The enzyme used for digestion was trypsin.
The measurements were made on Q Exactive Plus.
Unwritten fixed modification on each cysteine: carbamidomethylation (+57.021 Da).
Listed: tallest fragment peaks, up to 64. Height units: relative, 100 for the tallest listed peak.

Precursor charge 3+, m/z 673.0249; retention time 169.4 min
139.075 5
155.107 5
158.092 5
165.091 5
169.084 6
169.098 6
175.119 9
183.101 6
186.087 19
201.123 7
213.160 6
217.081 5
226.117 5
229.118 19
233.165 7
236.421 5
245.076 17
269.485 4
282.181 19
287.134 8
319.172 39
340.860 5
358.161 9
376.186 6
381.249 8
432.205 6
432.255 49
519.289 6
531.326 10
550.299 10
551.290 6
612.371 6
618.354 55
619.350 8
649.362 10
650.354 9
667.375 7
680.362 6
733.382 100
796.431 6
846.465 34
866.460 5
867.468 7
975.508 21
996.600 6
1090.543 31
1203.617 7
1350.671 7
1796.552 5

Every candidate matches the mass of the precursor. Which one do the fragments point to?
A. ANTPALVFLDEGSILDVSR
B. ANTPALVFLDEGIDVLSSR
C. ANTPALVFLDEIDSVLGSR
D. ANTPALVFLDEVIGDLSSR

C fits best. b and y ions matched: 9 for A, 9 for B, 13 for C and 9 for D.

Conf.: high
Annotation: 158.09: a2 | 169.10: internal-PA | 175.12: y1 | 186.09: b2 | 201.12: internal-LD-CO | 213.16: internal-LV | 217.08: internal-DE-CO | 229.12: internal-LD | 245.08: internal-DE | 282.18: internal-PAL | 287.13: b3 | 319.17: y3 | 358.16: internal-LDE | 376.19: internal-FLD | 381.25: internal-PALV | 432.26: y4 | 531.33: y5 | 550.30: b6-H2O | 618.35: y6 | 649.36: b7-H2O | 650.35: b7-NH3 | 667.38: b7 | 733.38: y7 | 796.43: b8-H2O | 846.47: y8 | 975.51: y9 | 1090.54: y10 | 1203.62: y11